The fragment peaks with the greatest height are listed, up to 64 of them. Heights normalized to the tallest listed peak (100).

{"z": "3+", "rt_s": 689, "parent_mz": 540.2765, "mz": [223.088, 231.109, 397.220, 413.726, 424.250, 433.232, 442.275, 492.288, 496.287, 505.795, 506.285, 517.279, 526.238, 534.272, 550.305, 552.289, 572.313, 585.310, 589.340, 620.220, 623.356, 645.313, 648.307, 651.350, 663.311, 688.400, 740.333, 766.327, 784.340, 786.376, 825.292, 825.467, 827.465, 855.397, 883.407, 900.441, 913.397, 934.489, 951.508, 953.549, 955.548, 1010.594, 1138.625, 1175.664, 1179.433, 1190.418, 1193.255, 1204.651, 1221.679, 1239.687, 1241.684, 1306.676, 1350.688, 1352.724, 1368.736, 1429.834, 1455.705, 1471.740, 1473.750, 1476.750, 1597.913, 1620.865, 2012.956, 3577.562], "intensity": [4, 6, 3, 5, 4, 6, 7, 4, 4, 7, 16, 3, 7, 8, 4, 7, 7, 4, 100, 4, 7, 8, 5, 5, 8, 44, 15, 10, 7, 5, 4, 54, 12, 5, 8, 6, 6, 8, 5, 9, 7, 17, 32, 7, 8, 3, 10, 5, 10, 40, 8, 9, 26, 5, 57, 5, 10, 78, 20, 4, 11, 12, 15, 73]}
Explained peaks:
492.288 → y4
589.340 → y5
688.400 → y6
825.467 → y7
953.549 → y8
1010.594 → y9
505.795 → y9(2+)
1138.625 → y11
1239.687 → y12
1368.736 → y13
1471.740 → y14
572.313 → y5-NH3
1221.679 → y12-H2O
913.397 → b9-H2O
223.088 → a2
534.272 → prec-H2O(3+)
Peptide call: FCETGAGKHVPRAVF (prob. 99%)
Calculated monoisotopic mass: 1617.8086 Da
Share of listed intensity explained: 52%
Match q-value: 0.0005

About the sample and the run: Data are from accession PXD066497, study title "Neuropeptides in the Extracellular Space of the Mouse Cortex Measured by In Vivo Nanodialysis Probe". Taxon: Mus musculus. Keep in mind that nobody digested this sample with a protease before measuring it. Instrument for these spectra: timsTOF Pro.